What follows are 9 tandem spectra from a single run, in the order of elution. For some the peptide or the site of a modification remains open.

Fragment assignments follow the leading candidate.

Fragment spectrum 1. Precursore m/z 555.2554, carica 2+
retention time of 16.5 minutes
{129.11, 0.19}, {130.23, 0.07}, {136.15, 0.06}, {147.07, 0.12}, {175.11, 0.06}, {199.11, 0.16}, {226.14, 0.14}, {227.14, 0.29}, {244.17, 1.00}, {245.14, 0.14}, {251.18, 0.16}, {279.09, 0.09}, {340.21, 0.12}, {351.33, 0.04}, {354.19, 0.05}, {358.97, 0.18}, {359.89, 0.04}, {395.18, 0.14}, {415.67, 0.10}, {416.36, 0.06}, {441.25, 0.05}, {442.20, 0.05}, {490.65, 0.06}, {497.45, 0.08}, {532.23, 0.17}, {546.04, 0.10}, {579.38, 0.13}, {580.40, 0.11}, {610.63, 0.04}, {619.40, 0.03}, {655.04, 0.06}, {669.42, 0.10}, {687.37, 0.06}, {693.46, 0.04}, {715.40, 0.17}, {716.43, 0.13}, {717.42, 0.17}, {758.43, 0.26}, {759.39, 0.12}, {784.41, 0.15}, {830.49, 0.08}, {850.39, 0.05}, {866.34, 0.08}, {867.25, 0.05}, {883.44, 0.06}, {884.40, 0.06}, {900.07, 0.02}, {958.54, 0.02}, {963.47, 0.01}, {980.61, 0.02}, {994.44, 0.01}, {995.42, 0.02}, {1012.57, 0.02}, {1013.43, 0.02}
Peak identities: none
Hits: no reliable match
Observed mass: 1108.496 Da

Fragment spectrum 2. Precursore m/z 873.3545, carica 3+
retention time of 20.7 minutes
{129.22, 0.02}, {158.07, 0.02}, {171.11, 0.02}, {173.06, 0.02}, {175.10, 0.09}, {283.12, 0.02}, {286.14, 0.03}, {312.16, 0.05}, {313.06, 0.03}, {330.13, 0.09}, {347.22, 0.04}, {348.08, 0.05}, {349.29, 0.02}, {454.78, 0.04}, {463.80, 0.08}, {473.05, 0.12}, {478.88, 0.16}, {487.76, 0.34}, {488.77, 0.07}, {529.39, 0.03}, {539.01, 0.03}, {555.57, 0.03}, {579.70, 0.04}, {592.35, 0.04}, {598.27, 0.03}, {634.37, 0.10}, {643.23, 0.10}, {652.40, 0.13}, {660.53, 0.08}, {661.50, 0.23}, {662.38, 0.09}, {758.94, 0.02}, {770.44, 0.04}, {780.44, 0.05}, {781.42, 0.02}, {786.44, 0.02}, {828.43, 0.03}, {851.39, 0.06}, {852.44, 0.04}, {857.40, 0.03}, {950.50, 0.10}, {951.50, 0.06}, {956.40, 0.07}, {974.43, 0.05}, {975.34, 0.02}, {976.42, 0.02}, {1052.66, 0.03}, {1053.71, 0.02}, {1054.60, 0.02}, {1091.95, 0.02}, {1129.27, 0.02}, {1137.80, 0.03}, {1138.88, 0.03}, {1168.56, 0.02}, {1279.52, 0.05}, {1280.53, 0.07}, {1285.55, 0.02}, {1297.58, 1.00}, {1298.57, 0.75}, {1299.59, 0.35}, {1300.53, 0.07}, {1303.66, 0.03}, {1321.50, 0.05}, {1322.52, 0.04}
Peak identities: none
Hits: unassigned
Observed mass: 2617.042 Da

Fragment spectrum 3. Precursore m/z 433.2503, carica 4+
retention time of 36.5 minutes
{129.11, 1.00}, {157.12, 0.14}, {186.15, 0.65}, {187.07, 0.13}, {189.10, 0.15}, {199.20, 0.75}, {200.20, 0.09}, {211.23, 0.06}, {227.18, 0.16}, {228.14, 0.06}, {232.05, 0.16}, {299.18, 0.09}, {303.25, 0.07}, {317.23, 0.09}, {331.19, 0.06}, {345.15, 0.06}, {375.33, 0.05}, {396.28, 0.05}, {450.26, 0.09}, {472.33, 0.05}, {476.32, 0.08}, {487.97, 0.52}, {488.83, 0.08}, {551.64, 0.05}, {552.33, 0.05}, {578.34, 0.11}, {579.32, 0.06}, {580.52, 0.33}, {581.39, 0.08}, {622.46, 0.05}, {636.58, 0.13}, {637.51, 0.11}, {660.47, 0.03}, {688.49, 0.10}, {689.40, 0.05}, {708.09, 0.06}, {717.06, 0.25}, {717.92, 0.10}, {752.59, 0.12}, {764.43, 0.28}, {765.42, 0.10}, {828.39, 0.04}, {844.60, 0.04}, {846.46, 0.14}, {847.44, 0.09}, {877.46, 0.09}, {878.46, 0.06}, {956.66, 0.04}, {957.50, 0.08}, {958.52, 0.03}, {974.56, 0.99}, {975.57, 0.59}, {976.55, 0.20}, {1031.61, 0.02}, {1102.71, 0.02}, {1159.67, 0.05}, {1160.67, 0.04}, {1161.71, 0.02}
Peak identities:
303.25	y(2)+
450.26	y(3)+
578.34	y(4)+
764.43	y(6)+
877.46	y(7)+
974.56	y(8)+
487.97	y(8)++
1102.71	y(9)+
1159.67	y(10)+
580.52	y(10)++
688.49	y(12)++
717.06	y(13)++
752.59	y(14)++
227.18	b(2)+
129.11	y(1)-H2O+
957.50	y(8)-NH3+
708.09	y(13)-H2O++
199.20	a(2)+
765.42	y(6)+ 13C
878.46	y(7)+ 13C
958.52	y(8)-NH3+ 13C
975.57	y(8)+ 13C
1160.67	y(10)+ 13C
Hits:
1. LIAGCIGKPLGEQFRK - 90%
Observed mass: 1728.972 Da

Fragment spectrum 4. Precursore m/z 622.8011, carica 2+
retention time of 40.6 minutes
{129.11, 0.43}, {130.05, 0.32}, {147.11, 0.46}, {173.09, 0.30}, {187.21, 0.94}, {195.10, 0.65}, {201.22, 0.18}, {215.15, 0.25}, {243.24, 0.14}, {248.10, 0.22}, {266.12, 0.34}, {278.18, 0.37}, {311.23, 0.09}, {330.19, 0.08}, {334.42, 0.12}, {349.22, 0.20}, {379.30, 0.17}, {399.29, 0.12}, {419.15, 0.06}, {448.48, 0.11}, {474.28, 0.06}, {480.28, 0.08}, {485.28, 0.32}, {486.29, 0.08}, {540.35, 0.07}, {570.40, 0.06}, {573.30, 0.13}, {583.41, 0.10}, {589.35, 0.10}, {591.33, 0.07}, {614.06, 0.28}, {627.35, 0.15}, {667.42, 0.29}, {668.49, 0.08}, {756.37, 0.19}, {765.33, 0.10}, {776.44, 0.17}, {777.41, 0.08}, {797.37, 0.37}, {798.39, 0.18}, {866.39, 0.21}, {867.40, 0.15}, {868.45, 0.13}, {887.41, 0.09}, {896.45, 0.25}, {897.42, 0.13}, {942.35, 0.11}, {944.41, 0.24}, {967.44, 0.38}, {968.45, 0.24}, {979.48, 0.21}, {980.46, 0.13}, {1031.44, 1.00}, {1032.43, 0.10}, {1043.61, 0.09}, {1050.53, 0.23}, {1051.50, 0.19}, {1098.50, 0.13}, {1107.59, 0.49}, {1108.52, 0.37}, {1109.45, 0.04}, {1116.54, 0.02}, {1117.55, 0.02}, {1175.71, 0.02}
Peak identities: none
Hits: unknown
Observed mass: 1243.588 Da

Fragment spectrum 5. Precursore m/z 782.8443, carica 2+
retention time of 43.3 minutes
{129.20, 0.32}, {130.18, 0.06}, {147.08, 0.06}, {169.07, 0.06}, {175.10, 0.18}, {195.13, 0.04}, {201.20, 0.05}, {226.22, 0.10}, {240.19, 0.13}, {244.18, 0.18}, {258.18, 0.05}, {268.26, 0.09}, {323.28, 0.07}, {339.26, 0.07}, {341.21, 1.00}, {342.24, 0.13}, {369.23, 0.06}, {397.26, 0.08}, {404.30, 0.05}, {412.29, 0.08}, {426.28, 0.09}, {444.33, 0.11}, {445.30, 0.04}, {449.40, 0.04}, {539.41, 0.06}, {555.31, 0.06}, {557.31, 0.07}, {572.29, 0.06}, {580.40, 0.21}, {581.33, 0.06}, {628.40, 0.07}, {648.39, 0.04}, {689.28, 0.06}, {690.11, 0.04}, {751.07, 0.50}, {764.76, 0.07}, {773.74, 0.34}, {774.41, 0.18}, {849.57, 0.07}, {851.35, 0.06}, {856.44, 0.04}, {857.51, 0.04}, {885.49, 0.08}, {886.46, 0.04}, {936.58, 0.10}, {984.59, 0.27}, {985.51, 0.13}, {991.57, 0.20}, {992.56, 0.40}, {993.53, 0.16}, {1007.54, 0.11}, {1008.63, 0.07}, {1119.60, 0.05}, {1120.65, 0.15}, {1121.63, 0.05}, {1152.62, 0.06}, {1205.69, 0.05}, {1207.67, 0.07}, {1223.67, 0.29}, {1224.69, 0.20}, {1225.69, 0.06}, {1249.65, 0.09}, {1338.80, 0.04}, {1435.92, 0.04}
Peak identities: none
Hits: not identified
Observed mass: 1563.674 Da

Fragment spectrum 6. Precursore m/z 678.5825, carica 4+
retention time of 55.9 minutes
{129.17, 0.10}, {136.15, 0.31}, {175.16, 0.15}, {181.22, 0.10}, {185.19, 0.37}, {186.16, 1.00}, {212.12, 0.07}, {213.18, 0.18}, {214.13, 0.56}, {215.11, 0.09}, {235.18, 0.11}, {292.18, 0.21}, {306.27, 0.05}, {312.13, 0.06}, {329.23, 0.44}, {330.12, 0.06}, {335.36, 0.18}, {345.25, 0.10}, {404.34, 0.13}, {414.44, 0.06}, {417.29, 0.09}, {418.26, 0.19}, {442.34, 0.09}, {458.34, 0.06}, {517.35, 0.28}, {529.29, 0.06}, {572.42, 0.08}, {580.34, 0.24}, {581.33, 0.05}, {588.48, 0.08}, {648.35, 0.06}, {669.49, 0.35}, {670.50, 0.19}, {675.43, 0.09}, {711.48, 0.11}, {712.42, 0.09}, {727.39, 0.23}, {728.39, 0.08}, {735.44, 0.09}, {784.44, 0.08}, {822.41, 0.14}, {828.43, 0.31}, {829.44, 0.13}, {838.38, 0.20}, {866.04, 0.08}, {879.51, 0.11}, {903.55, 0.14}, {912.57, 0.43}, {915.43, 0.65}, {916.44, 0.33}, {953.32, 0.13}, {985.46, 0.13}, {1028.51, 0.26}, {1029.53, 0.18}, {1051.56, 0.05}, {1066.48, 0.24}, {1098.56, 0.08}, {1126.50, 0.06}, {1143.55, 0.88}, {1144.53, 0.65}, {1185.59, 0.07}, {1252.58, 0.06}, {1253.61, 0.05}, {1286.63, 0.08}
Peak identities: none
Hits: not identified
Observed mass: 2710.301 Da

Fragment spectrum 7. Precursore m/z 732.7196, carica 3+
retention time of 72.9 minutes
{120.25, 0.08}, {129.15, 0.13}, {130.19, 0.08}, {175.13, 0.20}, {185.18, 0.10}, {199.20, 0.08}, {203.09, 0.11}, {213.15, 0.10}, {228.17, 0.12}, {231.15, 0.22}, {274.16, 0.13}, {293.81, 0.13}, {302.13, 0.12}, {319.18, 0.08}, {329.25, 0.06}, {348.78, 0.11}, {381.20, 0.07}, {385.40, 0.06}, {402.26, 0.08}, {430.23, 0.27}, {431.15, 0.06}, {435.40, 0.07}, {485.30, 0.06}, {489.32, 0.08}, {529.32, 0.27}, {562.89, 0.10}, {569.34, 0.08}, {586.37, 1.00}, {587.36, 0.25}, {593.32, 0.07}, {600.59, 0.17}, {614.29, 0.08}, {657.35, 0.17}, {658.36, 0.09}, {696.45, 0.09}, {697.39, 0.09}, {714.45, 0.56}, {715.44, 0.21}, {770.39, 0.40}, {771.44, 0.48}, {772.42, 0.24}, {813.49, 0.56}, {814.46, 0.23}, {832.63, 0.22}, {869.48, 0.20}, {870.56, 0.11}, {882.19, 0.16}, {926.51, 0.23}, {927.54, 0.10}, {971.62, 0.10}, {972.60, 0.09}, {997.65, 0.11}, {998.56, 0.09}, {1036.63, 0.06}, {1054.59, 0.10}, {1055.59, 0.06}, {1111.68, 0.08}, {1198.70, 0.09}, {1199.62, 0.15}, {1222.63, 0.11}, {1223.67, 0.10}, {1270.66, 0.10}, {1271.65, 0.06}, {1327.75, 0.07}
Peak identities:
770.39	y(6)+
869.48	y(7)+
1199.62	y(11)+
600.59	y(11)++
185.18	b(2)+
997.65	b(9)+
1327.75	b(13)+
129.15	y(1)-H2O+
228.17	y(2)-H2O+
1111.68	y(10)-NH3+
485.30	a(5)+
870.56	y(7)+ 13C
Hits:
1. AIISKKQVEAGVCVTM[+15.9949]EM[+15.9949]VK - 80%
Observed mass: 2195.137 Da

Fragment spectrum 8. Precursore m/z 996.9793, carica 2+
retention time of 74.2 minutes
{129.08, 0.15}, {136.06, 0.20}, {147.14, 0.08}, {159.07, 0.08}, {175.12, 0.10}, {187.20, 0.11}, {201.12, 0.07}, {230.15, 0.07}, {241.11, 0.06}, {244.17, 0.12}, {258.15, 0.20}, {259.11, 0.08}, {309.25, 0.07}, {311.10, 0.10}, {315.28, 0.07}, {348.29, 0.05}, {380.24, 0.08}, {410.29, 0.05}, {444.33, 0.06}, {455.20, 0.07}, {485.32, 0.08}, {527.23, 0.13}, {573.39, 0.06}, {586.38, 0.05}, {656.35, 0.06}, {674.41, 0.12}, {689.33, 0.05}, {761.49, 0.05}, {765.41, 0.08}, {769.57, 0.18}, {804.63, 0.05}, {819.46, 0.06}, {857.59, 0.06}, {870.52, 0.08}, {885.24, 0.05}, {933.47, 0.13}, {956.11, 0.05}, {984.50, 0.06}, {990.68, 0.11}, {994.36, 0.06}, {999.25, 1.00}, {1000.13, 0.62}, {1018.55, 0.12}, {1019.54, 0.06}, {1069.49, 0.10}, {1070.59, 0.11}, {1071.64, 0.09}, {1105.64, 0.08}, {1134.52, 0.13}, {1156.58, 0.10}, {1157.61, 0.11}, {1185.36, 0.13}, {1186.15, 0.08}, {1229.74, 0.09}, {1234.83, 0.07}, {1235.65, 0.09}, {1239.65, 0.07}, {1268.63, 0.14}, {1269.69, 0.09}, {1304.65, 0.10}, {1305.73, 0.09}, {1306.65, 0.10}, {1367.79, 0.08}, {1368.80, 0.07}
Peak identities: none
Hits: unidentified
Observed mass: 1991.944 Da

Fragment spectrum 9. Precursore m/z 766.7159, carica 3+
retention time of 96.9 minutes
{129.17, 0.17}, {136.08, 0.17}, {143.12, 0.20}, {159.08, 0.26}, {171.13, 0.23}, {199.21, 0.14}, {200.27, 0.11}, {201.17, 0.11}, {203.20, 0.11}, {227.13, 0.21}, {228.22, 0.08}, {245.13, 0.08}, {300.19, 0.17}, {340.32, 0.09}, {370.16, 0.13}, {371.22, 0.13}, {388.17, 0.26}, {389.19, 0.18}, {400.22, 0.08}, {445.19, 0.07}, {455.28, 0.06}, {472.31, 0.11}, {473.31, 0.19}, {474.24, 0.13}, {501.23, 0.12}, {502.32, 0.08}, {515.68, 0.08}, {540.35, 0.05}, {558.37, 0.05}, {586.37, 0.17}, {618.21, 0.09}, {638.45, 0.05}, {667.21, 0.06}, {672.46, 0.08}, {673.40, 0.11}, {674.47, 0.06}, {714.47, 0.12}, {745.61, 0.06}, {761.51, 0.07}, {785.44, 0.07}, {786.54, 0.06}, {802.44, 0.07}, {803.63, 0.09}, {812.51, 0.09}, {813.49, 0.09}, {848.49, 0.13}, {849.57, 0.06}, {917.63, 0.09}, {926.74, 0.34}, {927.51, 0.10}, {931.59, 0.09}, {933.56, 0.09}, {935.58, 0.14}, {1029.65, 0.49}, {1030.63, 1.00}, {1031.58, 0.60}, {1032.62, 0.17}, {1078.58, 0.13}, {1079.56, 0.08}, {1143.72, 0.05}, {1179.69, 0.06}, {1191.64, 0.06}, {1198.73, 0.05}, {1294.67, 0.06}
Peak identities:
400.22	y(3)+
501.23	y(4)+
638.45	y(5)+
848.49	y(7)+
935.58	y(8)+
1179.69	y(10)+
1294.67	y(11)+
812.51	y(14)++
926.74	y(16)++
618.21	y(16)+++
667.21	y(17)+++
171.13	b(2)+
300.19	b(3)+
1030.63	y(9)-H2O+
803.63	y(14)-H2O++
673.40	b(12)-H2O++
143.12	a(2)+
917.63	y(16)-H2O++ or y(8)-H2O+
849.57	y(7)+ 13C
1031.58	y(9)-H2O+ 13C
Hits:
1. GLEFPMTDLDMLSPIHTPQR - 98%
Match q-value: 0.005
Observed mass: 2297.126 Da

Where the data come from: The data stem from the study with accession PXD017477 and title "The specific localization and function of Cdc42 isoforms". Species of origin: Homo sapiens. Proteolytic enzyme: trypsin. These are HCD spectra acquired on Orbitrap Fusion. Expect fragment mass errors of up to 0.5 m/z.